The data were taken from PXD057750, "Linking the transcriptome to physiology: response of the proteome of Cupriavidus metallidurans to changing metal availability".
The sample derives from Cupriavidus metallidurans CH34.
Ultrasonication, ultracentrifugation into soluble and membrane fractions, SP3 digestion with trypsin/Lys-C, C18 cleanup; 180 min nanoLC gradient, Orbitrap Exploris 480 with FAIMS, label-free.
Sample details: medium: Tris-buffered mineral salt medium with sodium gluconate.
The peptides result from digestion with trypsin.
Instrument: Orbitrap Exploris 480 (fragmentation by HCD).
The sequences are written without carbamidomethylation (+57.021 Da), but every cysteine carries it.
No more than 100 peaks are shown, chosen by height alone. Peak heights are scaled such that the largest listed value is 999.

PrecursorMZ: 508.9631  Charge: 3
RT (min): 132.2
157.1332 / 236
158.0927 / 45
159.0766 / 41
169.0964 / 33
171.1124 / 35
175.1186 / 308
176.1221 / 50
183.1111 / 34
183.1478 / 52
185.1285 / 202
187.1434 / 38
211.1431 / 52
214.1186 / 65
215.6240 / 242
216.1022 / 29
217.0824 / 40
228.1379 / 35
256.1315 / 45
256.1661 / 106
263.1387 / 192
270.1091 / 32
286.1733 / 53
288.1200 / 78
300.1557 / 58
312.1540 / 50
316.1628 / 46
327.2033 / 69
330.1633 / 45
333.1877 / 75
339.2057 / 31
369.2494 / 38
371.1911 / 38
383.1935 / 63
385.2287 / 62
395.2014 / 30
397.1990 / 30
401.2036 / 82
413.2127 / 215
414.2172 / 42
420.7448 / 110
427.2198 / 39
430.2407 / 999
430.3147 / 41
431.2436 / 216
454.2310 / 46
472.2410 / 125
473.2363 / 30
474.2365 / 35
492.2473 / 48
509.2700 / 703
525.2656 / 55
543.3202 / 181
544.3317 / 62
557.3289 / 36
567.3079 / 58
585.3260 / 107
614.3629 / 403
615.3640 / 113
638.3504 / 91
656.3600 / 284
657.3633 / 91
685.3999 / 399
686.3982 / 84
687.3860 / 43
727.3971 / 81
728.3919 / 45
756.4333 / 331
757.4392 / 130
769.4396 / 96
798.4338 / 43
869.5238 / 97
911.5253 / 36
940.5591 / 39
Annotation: 175.1186 is y1, 333.1877 is y3, 430.2407 is y4, 215.6240 is y4(2+), 543.3202 is y5, 614.3629 is y6, 685.3999 is y7, 756.4333 is y8, 869.5238 is y9, 940.5591 is y10, 185.1285 is b2, 300.1557 is b3, 401.2036 is b4, 585.3260 is b6, 656.3600 is b7, 769.4396 is b8, 911.5253 is b10, 158.0927 is y1-17, 316.1628 is y3-17, 413.2127 is y4-17, 383.1935 is b4-18, 567.3079 is b6-18, 638.3504 is b7-18, 157.1332 is a2, 557.3289 is a6, 159.0766 is int. GT, 183.1478 is int. LP-28, 211.1431 is int. LP, 214.1186 is int. AAA, 217.0824 is int. DT, 256.1315 is int. PGT, 256.1661 is int. LAA, 270.1091 is int. ADT-18, 288.1200 is int. ADT, 312.1540 is int. DTL-18, 327.2033 is int. AALA, 330.1633 is int. DTL, 339.2057 is int. ALPG, 369.2494 is int. LAAL, 176.1221 is y1 13C, 414.2172 is y4-17 13C, 431.2436 is y4 13C, 615.3640 is y6 13C, 657.3633 is b7 13C, 686.3982 is y7 13C, 757.4392 is y8 13C
Candidates, best first: {"IADTLAALAAALPGTR": 0.95}
Chemical formula: C67H117N19O21
Theoretical neutral mass: 1523.8671 Da
Precursor error: +0.2 ppm
Explained intensity: 75%
Bond coverage: 12 of 15
Observed mass: 1523.867 Da
Order not shown by the fragments: I1-A2, L5-A6, G14-T15